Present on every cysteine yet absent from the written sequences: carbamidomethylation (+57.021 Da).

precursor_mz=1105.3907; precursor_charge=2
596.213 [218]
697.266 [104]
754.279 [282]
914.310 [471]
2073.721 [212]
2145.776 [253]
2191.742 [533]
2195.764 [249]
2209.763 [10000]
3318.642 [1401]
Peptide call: M[+15.9949]DICSNNGECVCGTCECK
ID confidence: 0.60
Fragment assignments:
596.213 [218] <y4>
697.266 [104] <y5>
754.279 [282] <y6>
914.310 [471] <y7>
2073.721 [212] <none>
2145.776 [253] <none>
2191.742 [533] <none>
2195.764 [249] <none>
2209.763 [10000] <precursor>
3318.642 [1401] <none>

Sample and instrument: Proteins were digested with trypsin. Analysis was carried out on timsTOF Pro.